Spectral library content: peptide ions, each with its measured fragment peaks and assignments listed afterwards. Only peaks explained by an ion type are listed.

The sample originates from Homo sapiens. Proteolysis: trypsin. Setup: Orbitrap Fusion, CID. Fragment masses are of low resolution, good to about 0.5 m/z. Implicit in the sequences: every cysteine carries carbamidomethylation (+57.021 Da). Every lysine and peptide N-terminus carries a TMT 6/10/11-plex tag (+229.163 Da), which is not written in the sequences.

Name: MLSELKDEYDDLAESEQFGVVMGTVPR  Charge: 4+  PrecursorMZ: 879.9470
272.18;3240 y2
371.19;3437 y3
472.27;2354 y4
511.30;1942 y5-18
529.30;10000 y5
530.32;2871 y5 M+1
642.32;1881 y6-18
660.39;6068 y6
661.42;2680 y6 M+1
703.07;1526 b8^2+
741.42;1745 y7-18
915.21;5017 y9
955.98;6490 b12^2+
991.77;9347 b13^2+
1056.31;9088 b14^2+
1062.51;1827 y10
1063.51;1278 y10 M+1
Reliability: almost certain, 99%

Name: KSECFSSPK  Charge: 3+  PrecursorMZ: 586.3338
376.37;2298 y1
402.36;5492 b3^2+
473.30;10000 y2
474.39;1401 y2 M+1
482.38;5842 b4^2+
555.92;6001 b5^2+
560.38;2631 y3
580.46;3933 parent-18^3+
590.53;1148 b6-18^2+
599.49;5333 b6^2+
634.04;3894 b7-18^2+
643.04;6925 b7^2+
647.67;5693 y4
794.45;1766 y5
795.52;738 y5 M+1
803.47;1299 b3
954.55;1614 y6
1170.60;811 y8
1284.66;903 b7
1285.70;502 b7 M+1
Reliability: almost certain, 99%

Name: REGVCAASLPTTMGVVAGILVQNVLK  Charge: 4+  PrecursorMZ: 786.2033
376.17;8669 y1
377.13;1668 y1 M+1
489.35;10000 y2
490.37;1901 y2 M+1
587.45;4975 b9^2+
702.37;5644 y4
802.67;1800 b13^2+
814.49;1453 b5-17
830.58;3964 y5
880.36;1615 b15^2+
929.64;3846 y6
930.60;2628 y6 M+1
994.26;6554 b18^2+
1327.45;1476 b24^2+
Reliability: almost certain, 99%

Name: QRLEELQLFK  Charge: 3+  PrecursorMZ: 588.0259
257.77;426 b2^2+
376.23;4318 y1
377.16;933 y1 M+1
378.76;1958 b4^2+
443.36;3662 b5^2+
499.81;1368 b6^2+
523.30;7239 y2
524.35;1196 y2 M+1
563.94;10000 b7^2+
582.29;3791 parent-18^3+
610.39;469 b3-17
620.50;4142 b8^2+
636.49;4796 y3
637.55;2161 y3 M+1
694.14;1870 b9^2+ or y9-18^2+
703.10;1552 y9^2+
739.43;443 b4-17
747.52;864 y4-17
764.45;1377 y4
868.40;1321 b5-17
869.52;421 b5-17 M+1
885.53;638 b5
981.53;331 b6-17
998.70;780 b6
1006.69;466 y6
1126.66;727 b7
1239.74;355 b8
Reliability: almost certain, 99%